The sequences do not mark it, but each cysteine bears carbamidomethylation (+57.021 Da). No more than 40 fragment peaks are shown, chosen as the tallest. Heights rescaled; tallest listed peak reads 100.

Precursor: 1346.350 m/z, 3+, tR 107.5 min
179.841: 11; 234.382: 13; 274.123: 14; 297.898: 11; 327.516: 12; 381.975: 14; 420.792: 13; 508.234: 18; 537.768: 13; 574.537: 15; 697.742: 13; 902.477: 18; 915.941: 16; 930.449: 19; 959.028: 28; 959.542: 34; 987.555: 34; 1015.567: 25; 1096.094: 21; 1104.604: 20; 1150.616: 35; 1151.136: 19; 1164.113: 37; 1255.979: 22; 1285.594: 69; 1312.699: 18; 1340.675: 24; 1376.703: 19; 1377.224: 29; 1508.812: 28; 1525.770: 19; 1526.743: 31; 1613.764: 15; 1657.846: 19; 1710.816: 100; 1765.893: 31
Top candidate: LCPHPLLRPPPSAAPQAILCHPSLQPEEYMAYVQR
Probability correct: 0.90
Mods: only the fixed ones | Monoisotopic mass: 4036.0274 Da | Explained intensity: 53% | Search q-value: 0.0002 | Source protein: Protein OS-9 (OS9, Q13438) | Organism: Homo sapiens | Observed mass: 4036.028 Da | Order not shown by the fragments: L1-C2, P3-H4, P5-R8, P9-A17, C20-H21, P26-E28, Y29-R35
Marked peaks:
274.123 b2
508.234 b4
902.477 b17++
915.941 y15-NH3++
930.449 y7
959.028 b18++
987.555 b8
1015.567 b19++
1164.113 b21++
1285.594 y10
1312.699 b24++
1340.675 prec-NH3+++
1526.743 y12
1613.764 y13
1710.816 y14

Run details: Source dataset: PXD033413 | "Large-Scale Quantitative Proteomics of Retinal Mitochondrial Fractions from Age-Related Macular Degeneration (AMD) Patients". Origin (species): Homo sapiens. Experimental condition: material: retinal pigment epithelium, organelle-enriched fraction; clinical group: early AMD (Minnesota Grading System stage 2). The sample was digested using trypsin. The peptides were measured on Orbitrap Fusion Lumos.